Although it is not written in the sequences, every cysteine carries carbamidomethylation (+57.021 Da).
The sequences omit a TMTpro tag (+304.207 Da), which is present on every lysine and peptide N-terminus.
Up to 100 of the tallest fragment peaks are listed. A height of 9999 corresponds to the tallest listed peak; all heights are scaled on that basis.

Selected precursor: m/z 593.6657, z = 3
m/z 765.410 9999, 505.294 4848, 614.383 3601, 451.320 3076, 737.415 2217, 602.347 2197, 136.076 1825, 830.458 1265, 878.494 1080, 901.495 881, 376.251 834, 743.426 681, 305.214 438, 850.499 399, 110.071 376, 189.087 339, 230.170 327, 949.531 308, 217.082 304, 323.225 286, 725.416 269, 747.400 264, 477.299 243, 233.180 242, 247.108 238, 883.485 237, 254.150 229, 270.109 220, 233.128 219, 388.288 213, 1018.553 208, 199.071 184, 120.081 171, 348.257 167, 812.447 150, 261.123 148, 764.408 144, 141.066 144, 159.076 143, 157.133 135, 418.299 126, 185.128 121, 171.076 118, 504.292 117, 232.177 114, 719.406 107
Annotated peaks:
- y1, 451.32
- y2, 614.38
- y3, 743.43
- y4, 830.46
- y5, 901.50
- b1, 376.25
- b2, 505.29
- b3, 602.35
- b4, 765.41
- b5, 878.49
- b6, 949.53
- y3-H2O, 725.42
- y4-H2O, 812.45
- y5-H2O, 883.49
- b4-H2O, 747.40
- b7-H2O, 1018.55
- a1, 348.26
- a2, 477.30
- a4, 737.42
- a5, 850.50
- int. AS-H2O, 141.07
- int. IA-CO, 157.13
- int. AS, 159.08
- int. IA, 185.13
- int. SE-CO, 189.09
- int. SE-H2O, 199.07
- int. SE, 217.08
- int. PY-CO, 233.13
- int. PY, 261.12
- Imm-Y, 136.08
- whole tag, 305.21
Proposed peptides: {"AEPYIASEYK": "firm"}
PTMs: only the fixed ones | Theoretical neutral mass: 1777.9747 Da | Protein match: Dedicator of cytokinesis 9 (Dock9, F1LSM8) | Taxon: Rattus norvegicus | Measured neutral mass: 1777.975 Da | Order taken from the database: none

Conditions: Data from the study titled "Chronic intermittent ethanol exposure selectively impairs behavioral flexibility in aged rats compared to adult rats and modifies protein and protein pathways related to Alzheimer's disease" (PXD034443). This one is from Rattus norvegicus. Recorded for this sample: material: hippocampus; time: aged (70 weeks old at start); tmt mix: ethanol gavage and water gavage rats; fraction: 22. Digestion: trypsin. Run on Q Exactive HF.